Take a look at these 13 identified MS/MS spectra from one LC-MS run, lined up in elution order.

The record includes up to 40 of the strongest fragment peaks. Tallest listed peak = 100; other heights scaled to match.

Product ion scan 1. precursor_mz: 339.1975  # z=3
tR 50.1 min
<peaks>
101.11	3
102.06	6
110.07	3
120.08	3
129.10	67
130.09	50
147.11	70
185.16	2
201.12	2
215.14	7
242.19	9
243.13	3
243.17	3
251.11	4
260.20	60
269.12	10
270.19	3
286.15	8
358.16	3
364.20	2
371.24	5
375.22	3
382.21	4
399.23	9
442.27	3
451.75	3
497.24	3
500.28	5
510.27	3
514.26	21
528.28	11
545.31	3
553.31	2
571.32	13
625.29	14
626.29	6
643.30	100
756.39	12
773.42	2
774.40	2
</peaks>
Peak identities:
m/z 147.11: y1 +K
m/z 260.20: y2 +L
m/z 375.22: y3 +D
m/z 451.75: y7²⁺
m/z 243.13: b2 +LE
m/z 399.23: b3 +R
m/z 756.39: b6 +LED
m/z 129.10: y1-H2O
m/z 130.09: y1-NH3
m/z 242.19: y2-H2O
m/z 243.17: y2-NH3
m/z 382.21: b3-NH3
m/z 215.14: a2
m/z 371.24: a3
m/z 270.19: int RL
m/z 286.15: int ER
m/z 358.16: int LED
m/z 514.26: int RLED
m/z 528.28: int ERLE
m/z 101.11: imm(K)
m/z 102.06: imm(E)
Peptide: LERLEDLK (85%); IERLEDLK (15%)
The sequence fits with Ile and with Leu.
Order not fixed by the main ion series: L4-E5

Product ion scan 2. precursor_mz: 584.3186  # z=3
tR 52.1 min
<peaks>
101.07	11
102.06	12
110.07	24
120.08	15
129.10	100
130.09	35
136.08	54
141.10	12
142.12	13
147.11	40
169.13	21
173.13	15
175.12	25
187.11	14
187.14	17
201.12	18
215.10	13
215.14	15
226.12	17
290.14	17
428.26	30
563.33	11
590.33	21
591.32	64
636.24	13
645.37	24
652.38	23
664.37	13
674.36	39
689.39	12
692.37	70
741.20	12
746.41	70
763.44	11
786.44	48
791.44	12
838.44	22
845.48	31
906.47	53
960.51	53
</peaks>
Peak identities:
m/z 147.11: y1 +K
m/z 645.37: y6
m/z 746.41: y7 +T
m/z 845.48: y8 +V
m/z 960.51: y9 +D
m/z 428.26: b4
m/z 591.32: b5 +Y
m/z 692.37: b6 +T
m/z 791.44: b7 +V
m/z 906.47: b8 +D
m/z 129.10: y1-H2O
m/z 130.09: y1-NH3
m/z 120.08: b2-NH3²⁺
m/z 674.36: b6-H2O
m/z 563.33: a5
m/z 664.37: a6
m/z 763.44: a7
m/z 173.13: int VT-CO
m/z 187.11: int VD-CO
m/z 201.12: int VT
m/z 215.10: int VD
m/z 102.06: imm(E)
m/z 136.08: imm(Y)
Peptide: RVTAYTVDVTGREGVK (99%)
Protein match: AHNAK nucleoprotein (Ahnak, E9Q616)
Species: Mus musculus
Order not fixed by the main ion series: R1-A4, G11-V15

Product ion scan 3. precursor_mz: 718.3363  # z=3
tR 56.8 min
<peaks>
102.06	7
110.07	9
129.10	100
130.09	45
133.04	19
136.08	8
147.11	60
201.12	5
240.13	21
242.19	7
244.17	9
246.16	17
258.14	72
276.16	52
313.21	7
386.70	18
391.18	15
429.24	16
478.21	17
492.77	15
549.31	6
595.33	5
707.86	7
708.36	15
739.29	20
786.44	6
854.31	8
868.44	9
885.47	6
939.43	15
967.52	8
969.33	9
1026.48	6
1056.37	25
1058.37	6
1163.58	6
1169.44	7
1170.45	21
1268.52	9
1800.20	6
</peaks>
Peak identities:
m/z 147.11: y1 +K
m/z 276.16: y2 +E
m/z 391.18: y3 +D
m/z 478.21: y4 +S
m/z 739.29: y6 +TC[Carbamidomethyl]
m/z 854.31: y7 +D
m/z 969.33: y8 +D
m/z 1056.37: y9 +S
m/z 1169.44: y10 +L
m/z 1268.52: y11 +V
m/z 313.21: b2 +RR
m/z 386.70: b6²⁺
m/z 885.47: b7 +I
m/z 492.77: b8²⁺ +V
m/z 549.31: b9²⁺ +L
m/z 707.86: b12²⁺ +SDD
m/z 939.43: b16²⁺
m/z 129.10: y1-H2O
m/z 130.09: y1-NH3
m/z 258.14: y2-H2O
m/z 595.33: b5-NH3
m/z 868.44: b7-NH3
m/z 967.52: b8-NH3
m/z 201.12: int LS
m/z 102.06: imm(E)
m/z 133.04: imm(C(cam))
Peptide: RREAVC[Carbamidomethyl]IVLSDDTC[Carbamidomethyl]SDEK (99%)
Protein match: Transitional endoplasmic reticulum ATPase (VCP, P55072)
Species: Homo sapiens
Order not fixed by the main ion series: E3-C6, T13-C14

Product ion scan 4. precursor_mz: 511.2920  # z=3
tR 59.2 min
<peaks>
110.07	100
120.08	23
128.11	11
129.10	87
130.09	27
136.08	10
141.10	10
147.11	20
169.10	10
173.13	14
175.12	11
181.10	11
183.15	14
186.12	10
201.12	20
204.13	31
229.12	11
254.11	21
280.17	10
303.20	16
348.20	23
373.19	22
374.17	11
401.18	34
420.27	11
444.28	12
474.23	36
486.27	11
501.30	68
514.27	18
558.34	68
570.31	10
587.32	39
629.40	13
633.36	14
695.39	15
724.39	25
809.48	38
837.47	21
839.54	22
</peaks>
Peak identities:
m/z 175.12: y1 +R
m/z 558.34: y6
m/z 695.39: y7 +H
m/z 348.20: y7²⁺
m/z 570.31: b5
m/z 724.39: b7 +PG
m/z 837.47: b8 +L
m/z 120.08: b2-NH3²⁺
m/z 809.48: a8
m/z 110.07: imm(H)
Peptide: VRAWGPGLHGGIVGR (90%)
Order not fixed by the main ion series: V1-G5, P6-G7, G10-G14

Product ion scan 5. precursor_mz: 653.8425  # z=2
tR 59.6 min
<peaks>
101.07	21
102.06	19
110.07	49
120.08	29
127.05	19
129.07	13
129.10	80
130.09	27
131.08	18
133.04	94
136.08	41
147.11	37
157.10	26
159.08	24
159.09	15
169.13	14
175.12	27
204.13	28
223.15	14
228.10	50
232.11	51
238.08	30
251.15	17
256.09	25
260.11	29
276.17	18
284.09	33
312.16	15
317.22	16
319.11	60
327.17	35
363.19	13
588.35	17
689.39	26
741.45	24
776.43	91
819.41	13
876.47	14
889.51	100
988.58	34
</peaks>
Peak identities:
m/z 175.12: y1 +R
m/z 276.17: y2 +T
m/z 588.35: y5 +QAI
m/z 689.39: y6 +T
m/z 776.43: y7 +S
m/z 889.51: y8 +L
m/z 988.58: y9 +V
m/z 159.08: b2 +SA
m/z 319.11: b3 +C[Carbamidomethyl]
m/z 131.08: a2
m/z 101.07: imm(Q)
m/z 133.04: imm(C(cam))
Peptide: SAC[Carbamidomethyl]VLSTQAITR (99%)
Protein match: Disco-interacting protein 2 homolog A (Dip2a, Q8BWT5)
Species: Mus musculus
Order not fixed by the main ion series: S1-A2, Q8-I10

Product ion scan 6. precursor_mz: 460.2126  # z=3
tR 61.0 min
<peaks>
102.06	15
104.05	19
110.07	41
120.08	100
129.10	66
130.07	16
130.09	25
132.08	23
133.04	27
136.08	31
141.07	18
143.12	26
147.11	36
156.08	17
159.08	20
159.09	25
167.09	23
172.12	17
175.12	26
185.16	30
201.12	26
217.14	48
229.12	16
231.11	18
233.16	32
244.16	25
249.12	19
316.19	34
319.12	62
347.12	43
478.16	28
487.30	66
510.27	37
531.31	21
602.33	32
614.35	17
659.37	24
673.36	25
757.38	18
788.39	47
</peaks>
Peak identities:
m/z 147.11: y1 +K
m/z 244.16: y2 +P
m/z 487.30: y4 +SR
m/z 602.33: y5 +D
m/z 673.36: y6 +A
m/z 788.39: y7 +D
m/z 347.12: b2 +C[Carbamidomethyl]W
m/z 478.16: b3 +M
m/z 129.10: y1-H2O
m/z 130.09: y1-NH3
m/z 133.04: a1
m/z 319.12: a2
m/z 104.05: imm(M)
m/z 159.09: imm(W)
Peptide: C[Carbamidomethyl]WMIDADSRPK (99%)
Order not fixed by the main ion series: C1-W2, S8-R9

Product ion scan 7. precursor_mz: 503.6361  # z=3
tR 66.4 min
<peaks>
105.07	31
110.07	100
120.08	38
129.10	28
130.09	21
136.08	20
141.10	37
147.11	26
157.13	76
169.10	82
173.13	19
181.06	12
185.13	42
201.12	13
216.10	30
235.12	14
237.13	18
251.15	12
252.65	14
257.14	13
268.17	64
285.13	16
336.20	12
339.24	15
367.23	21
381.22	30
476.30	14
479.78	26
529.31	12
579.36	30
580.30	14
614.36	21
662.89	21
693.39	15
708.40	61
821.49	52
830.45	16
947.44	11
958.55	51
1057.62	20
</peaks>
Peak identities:
m/z 147.11: y1 +K
m/z 579.36: y4 +LYR
m/z 708.40: y5 +E
m/z 821.49: y6 +I
m/z 958.55: y7 +H
m/z 479.78: y7²⁺
m/z 1057.62: y8 +V
m/z 529.31: y8²⁺
m/z 614.36: y10²⁺ +AV
m/z 662.89: y11²⁺ +P
m/z 185.13: b2 +IA
m/z 129.10: y1-H2O
m/z 130.09: y1-NH3
m/z 157.13: a2
m/z 141.10: int AP-CO
m/z 169.10: int AP
m/z 237.13: int VH
m/z 251.15: int HI
m/z 268.17: int PAV
m/z 336.20: int VVH
m/z 367.23: int PAVV
m/z 110.07: imm(H)
m/z 136.08: imm(Y)
Peptide: IAPAVVHIELYRK (99%)
Protein match: Serine protease HTRA1 (Htra1, Q9R118)
Species: Mus musculus
Order not fixed by the main ion series: I1-A2, A4-V5, L10-R12

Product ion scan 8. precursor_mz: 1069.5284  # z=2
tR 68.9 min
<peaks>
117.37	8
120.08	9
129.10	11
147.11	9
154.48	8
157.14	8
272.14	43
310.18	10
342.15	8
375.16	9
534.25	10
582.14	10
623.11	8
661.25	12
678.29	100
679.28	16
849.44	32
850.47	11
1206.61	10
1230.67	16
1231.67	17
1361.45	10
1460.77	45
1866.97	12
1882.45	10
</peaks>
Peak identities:
m/z 147.11: y1 +K
m/z 310.18: y2 +Y
m/z 849.44: y7
m/z 1460.77: y12
m/z 272.14: b2 +RD
m/z 678.29: b5 +YQD
m/z 129.10: y1-H2O
m/z 661.25: b5-NH3
Peptide: RDYQDVRNEIPEEALYK (90%)
Order not fixed by the main ion series: R1-D2, Y3-D5, V6-I10, P11-L15

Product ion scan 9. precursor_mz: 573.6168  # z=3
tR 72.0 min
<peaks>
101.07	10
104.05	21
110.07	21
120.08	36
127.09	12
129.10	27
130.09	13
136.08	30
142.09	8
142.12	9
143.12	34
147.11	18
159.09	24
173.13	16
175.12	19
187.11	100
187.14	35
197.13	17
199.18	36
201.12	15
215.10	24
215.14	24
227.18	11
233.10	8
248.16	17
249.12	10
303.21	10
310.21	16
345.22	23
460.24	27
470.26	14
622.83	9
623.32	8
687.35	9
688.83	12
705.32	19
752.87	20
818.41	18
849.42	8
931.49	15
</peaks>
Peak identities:
m/z 147.11: y1 +K
m/z 303.21: y2 +R
m/z 931.49: y7
m/z 622.83: y10²⁺ +DVV
m/z 687.35: y11²⁺ +E
m/z 752.87: y12²⁺ +M
m/z 215.10: b2 +DV
m/z 129.10: y1-H2O
m/z 130.09: y1-NH3
m/z 187.11: a2
m/z 104.05: imm(M)
Peptide: DVMEDVVEDRLDRK (90%)
Protein match: Syntaxin-binding protein 2 (Stxbp2, Q64324)
Species: Mus musculus
Order not fixed by the main ion series: D1-V2, D5-V7, E8-D12

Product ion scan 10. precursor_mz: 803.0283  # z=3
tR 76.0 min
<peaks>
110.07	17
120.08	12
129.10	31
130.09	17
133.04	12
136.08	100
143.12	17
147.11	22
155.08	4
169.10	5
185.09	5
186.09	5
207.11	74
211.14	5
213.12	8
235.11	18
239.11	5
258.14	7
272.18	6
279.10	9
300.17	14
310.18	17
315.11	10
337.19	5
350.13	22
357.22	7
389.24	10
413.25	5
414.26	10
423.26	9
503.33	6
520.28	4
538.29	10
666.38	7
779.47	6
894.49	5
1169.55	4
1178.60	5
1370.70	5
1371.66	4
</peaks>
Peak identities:
m/z 147.11: y1 +K
m/z 310.18: y2 +Y
m/z 423.26: y3 +I
m/z 538.29: y4 +D
m/z 666.38: y5 +K
m/z 779.47: y6 +I
m/z 894.49: y7 +D
m/z 1169.55: y9 +C[Carbamidomethyl]D
m/z 235.11: b2 +AY
m/z 350.13: b3 +D
m/z 129.10: y1-H2O
m/z 130.09: y1-NH3
m/z 520.28: y4-H2O
m/z 207.11: a2
m/z 239.11: int TH
m/z 279.10: int YD
m/z 357.22: int DIK
m/z 110.07: imm(H)
m/z 120.08: imm(F)
m/z 133.04: imm(C(cam))
m/z 136.08: imm(Y)
Peptide: AYDATTHFETTC[Carbamidomethyl]DDIKDIYK (99%)
Protein match: Rab GDP dissociation inhibitor beta (Gdi2, Q61598)
Species: Mus musculus
Order not fixed by the main ion series: A1-Y2, A4-T11, C12-D13

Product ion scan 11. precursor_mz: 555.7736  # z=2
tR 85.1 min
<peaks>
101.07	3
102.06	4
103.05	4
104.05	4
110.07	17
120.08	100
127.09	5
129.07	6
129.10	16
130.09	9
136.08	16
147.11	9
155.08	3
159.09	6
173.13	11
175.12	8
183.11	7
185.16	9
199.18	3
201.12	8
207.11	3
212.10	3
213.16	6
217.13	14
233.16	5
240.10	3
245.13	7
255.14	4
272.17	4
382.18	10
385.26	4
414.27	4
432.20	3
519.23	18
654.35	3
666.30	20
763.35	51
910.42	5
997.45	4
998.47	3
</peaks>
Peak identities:
m/z 175.12: y1 +R
m/z 272.17: y2 +P
m/z 432.20: y3 +C[Carbamidomethyl]
m/z 519.23: y4 +S
m/z 666.30: y5 +F
m/z 763.35: y6 +P
m/z 382.18: y6²⁺
m/z 910.42: y7 +F
m/z 997.45: y8 +S
m/z 201.12: b2 +LS
m/z 255.14: y2-NH3
m/z 183.11: b2-H2O
m/z 173.13: a2
m/z 217.13: int FP-CO
m/z 245.13: int FP
m/z 120.08: imm(F)
Peptide: LSFPFSC[Carbamidomethyl]PR (99%)
Protein match: Frizzled-7 (Fzd7, Q61090)
Species: Mus musculus
Order not fixed by the main ion series: none

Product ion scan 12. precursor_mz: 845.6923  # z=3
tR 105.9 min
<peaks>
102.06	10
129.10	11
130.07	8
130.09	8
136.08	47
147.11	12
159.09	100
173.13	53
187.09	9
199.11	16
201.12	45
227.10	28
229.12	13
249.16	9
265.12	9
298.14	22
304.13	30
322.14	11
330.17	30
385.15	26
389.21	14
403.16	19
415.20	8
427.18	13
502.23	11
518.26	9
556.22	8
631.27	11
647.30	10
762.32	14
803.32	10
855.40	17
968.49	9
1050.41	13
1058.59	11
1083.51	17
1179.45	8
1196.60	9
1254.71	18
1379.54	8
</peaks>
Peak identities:
m/z 147.11: y1 +K
m/z 389.21: y3 +NQ
m/z 518.26: y4 +E
m/z 647.30: y5 +E
m/z 762.32: y6 +D
m/z 1050.41: y8 +C[Carbamidomethyl]Q
m/z 1179.45: y9 +E
m/z 1379.54: y11 +AE
m/z 803.32: y13²⁺ +PE
m/z 403.16: b3 +DTW
m/z 502.23: b4 +V
m/z 631.27: b5 +E
m/z 129.10: y1-H2O
m/z 130.09: y1-NH3
m/z 385.15: b3-H2O
m/z 298.14: int PEA
m/z 415.20: int WVE
m/z 427.18: int PEAE
m/z 556.22: int PEAEE
m/z 102.06: imm(E)
m/z 159.09: imm(W)
Peptide: DTWVELWPEAEEC[Carbamidomethyl]QDEENQK (99%)
Protein match: Complement C3 (C3, Q2UVX4)
Species: Bos taurus
Order not fixed by the main ion series: D1-W3, L6-W7, P8-E9, A10-E11, C13-Q14, N18-Q19

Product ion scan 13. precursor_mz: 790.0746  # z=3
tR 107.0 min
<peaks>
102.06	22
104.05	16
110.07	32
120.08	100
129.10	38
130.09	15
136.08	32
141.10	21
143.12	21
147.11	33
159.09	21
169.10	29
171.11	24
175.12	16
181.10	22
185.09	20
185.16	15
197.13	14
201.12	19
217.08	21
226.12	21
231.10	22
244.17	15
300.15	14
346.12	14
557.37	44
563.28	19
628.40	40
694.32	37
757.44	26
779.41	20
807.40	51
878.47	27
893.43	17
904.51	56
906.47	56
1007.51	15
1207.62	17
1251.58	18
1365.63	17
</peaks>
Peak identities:
m/z 147.11: y1 +K
m/z 557.37: y5
m/z 628.40: y6 +A
m/z 757.44: y7 +E
m/z 904.51: y8 +F
m/z 563.28: b4
m/z 694.32: b5 +M
m/z 807.40: b6 +L
m/z 906.47: b7 +V
m/z 1007.51: b8 +T
m/z 1251.58: b10 +ED
m/z 1365.63: b11 +N
m/z 129.10: y1-H2O
m/z 130.09: y1-NH3
m/z 779.41: a6
m/z 878.47: a7
m/z 141.10: int AP-CO
m/z 169.10: int AP
m/z 201.12: int VT
m/z 231.10: int TE
m/z 346.12: int TED
m/z 102.06: imm(E)
m/z 104.05: imm(M)
m/z 120.08: imm(F)
Peptide: RFVC[Carbamidomethyl]MLVTEDNVFEAPTLVK (85%); RFVC[Carbamidomethyl]MLVTEDNVFEAPTIVK (15%)
The sequence fits with Ile and with Leu.
Order not fixed by the main ion series: R1-C4, E9-D10, P16-V19

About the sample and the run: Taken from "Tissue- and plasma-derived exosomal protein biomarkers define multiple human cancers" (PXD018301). Species in the dataset: Homo sapiens and Mus musculus. Sample details: strain: Pan02 (pancreatic cancer cell line); material: exosomes from cell culture supernatant; extract: sequential ultracentrifugation, tryptic digest. Digestion of the proteins employed trypsin. Tandem mass spectra were obtained by HCD.